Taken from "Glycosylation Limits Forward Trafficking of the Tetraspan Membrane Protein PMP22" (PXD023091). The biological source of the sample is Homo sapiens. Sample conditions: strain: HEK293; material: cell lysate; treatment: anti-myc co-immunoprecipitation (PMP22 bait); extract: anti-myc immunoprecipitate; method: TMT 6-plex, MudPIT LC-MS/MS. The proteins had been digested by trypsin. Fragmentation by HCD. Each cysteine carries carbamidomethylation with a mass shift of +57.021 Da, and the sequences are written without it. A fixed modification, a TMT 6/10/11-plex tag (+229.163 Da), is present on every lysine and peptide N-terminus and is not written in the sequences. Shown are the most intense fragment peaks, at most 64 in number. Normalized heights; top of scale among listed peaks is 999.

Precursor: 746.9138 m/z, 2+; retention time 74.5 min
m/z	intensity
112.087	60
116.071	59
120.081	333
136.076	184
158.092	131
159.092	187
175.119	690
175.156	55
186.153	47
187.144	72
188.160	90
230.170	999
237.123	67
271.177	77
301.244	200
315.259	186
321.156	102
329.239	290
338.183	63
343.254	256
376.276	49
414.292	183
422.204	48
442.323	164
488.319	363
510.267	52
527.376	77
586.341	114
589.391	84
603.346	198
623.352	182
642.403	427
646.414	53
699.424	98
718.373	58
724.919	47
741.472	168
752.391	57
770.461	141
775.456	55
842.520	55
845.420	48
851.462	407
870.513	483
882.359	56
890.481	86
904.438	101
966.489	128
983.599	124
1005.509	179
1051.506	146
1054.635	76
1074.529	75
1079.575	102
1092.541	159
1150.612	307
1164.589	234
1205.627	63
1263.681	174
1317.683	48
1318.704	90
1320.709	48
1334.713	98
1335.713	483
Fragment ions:
m/z 112.087: immonium R-17
m/z 120.081: immonium F
m/z 158.092: y1-17
m/z 175.119: y1
m/z 230.170: cleaved tag
m/z 271.177: y2-17
m/z 301.244: a1
m/z 329.239: b1
m/z 442.323: b2
m/z 488.319: y4
m/z 589.391: b3
m/z 603.346: y5
m/z 646.414: b4
m/z 718.373: y6
m/z 775.456: b5
m/z 890.481: b6
m/z 904.438: y8
m/z 1005.509: b7
m/z 1051.506: y9
m/z 1074.529: b8-18
m/z 1092.541: b8
m/z 1164.589: y10
m/z 1205.627: b9
m/z 1318.704: b10
Rank 1: VLFGEDDSLLR
Reliability: 99%
Monoisotopic mass: 1491.8136 Da
Matched intensity: 46%
Species: Homo sapiens
Measured neutral mass: 1491.813 Da
Order not fixed by the main ion series: none